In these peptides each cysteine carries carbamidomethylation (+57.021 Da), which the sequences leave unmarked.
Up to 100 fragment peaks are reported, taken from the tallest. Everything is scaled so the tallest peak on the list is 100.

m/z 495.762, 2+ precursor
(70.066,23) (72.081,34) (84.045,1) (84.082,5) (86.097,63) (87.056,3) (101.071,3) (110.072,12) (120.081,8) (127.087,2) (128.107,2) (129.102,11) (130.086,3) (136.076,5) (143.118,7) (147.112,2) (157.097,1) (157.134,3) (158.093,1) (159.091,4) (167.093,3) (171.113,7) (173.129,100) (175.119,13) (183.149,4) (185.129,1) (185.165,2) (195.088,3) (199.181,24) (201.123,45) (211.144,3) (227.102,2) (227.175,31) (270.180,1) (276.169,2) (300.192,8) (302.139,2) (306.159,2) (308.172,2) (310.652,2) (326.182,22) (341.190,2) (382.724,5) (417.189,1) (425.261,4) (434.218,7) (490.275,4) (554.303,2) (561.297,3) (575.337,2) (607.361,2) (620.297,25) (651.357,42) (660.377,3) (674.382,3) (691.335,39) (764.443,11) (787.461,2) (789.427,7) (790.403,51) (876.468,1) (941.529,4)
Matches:
#1 SIVAWQMR (confidence 99%)
Modifications: none | Intensity explained: 60% | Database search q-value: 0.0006 | Neutral mass: 989.509 Da | Order not fixed by the main ion series: S1-I2
Marked peaks:
173.129 a2
86.097 Imm-L/I
790.403 y6
201.123 b2
691.335 y5
72.081 Imm-V
620.297 y4
175.119 y1
300.192 b3
143.118 int. VA-CO
171.113 int. VA
434.218 y3
159.091 Imm-W
101.071 Imm-Q
310.652 y4++
302.139 y4-NH3++
306.159 y2
158.093 y1-NH3
84.045 Imm-Q-NH3
417.189 y3-NH3
Likely co-fragmented peptide: LLLPELHR, 2+, precursor 495.81. Ions: b2 227.175, y3 425.261, y4 554.303, y5 651.357, y6 764.443

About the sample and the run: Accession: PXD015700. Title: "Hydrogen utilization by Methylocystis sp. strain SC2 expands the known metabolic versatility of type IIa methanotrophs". Sample from Methylocystis hydrogenophila. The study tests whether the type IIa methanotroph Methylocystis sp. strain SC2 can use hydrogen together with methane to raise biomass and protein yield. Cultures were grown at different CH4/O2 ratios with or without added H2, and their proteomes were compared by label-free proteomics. The sample: strain: SC2; material: cells. Enzyme used for proteolysis: trypsin. Which instrument? Q Exactive.